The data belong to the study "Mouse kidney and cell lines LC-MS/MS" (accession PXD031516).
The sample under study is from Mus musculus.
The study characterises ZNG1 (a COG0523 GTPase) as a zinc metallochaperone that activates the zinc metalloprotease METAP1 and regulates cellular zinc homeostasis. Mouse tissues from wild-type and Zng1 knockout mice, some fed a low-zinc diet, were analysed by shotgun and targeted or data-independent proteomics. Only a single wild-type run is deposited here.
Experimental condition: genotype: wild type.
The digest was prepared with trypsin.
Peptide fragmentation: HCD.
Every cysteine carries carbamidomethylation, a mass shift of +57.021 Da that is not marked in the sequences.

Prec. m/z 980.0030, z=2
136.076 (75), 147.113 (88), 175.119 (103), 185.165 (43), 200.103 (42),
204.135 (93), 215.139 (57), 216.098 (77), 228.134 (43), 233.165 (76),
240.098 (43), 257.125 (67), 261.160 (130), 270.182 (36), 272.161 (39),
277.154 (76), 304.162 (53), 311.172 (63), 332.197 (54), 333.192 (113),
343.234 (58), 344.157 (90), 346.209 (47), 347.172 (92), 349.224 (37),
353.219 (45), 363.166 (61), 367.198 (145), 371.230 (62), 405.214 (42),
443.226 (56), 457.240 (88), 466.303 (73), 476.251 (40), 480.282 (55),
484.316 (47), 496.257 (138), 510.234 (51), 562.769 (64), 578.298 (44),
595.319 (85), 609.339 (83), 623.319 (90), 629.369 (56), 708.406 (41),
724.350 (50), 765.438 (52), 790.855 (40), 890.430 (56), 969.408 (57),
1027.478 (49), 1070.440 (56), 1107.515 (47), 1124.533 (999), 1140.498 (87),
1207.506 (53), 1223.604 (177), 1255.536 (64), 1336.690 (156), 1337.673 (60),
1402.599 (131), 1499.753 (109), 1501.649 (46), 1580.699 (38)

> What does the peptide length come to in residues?
The peptide is 16 residues long.

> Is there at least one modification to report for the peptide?
No, none to report.

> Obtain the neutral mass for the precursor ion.
It is 1957.991 Da, since (m/z − 1.00728) × 2 gives that value.

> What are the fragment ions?
175.119 → y1 +R
304.162 → y2 +E
890.430 → y7
1027.478 → y8 +H
1124.533 → y9 +P
562.769 → y9++
1223.604 → y10 +V
1336.690 → y11 +L
1499.753 → y12 +Y
261.160 → b2 +IF
332.197 → b3 +A
623.319 → b5 +QY
1107.515 → y9-NH3
443.226 → b4-NH3
233.165 → a2
200.103 → internal AQ
228.134 → internal NL
277.154 → internal YL
347.172 → internal FAQ
363.166 → internal AQY
405.214 → internal QYL
476.251 → internal AQYL
510.234 → internal FAQY
136.076 → immonium Y

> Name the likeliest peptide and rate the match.
IFAQYLVPHNLETEER
Reliability: secure
Probably mixed in: ISQQVFDGNNMEDIYGK (2+, m/z 979.46): y1 147.113, y2 204.135, y3 367.198, b4 457.240, y4 480.282, y6 724.350, y10 1140.498, y12 1402.599